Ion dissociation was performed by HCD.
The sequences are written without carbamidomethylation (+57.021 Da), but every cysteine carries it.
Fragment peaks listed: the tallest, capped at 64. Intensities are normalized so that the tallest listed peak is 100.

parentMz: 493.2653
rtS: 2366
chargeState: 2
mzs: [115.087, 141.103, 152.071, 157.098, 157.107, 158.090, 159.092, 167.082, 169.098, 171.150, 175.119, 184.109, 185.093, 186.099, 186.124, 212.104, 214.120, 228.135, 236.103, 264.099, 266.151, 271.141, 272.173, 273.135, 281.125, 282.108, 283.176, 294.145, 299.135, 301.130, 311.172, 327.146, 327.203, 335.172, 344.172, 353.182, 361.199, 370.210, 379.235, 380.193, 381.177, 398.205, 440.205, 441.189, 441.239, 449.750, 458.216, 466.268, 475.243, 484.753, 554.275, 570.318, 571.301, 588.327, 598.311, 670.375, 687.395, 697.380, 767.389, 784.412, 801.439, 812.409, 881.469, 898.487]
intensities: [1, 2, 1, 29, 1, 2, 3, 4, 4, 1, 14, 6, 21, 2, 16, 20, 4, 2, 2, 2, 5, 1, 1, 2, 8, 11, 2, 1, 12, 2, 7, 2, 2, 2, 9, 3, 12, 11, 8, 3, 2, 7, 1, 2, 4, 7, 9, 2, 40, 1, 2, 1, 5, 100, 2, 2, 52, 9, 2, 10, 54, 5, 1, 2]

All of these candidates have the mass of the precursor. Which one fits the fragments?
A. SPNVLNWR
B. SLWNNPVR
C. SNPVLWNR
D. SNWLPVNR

Selected: A, SPNVLNWR. Matched fragment ions of the b and y series: 11 for A, 3 for B, 9 for C and 4 for D.

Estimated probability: 99%
Peak identities:
157.10 a2
157.11 y1-H2O
158.09 y1-NH3
159.09 imm W
167.08 b2-H2O
175.12 y1
184.11 int PN-CO
185.09 b2
186.12 int NV-CO
212.10 int PN
214.12 int NV
228.14 int LN
271.14 a3
273.14 int NW-CO
281.13 b3-H2O
282.11 b3-NH3
299.14 b3
301.13 int NW
311.17 int PNV
327.20 int NVL
344.17 y2-NH3
361.20 y2
370.21 a4
380.19 b4-H2O
381.18 b4-NH3
398.21 b4
441.24 y7-NH3++
449.75 y7++
458.22 y3-NH3
475.24 y3
484.75 precursor-NH3++
570.32 y4-H2O
571.30 y4-NH3
588.33 y4
670.38 y5-NH3
687.40 y5
784.41 y6-NH3
801.44 y6
881.47 y7-NH3
898.49 y7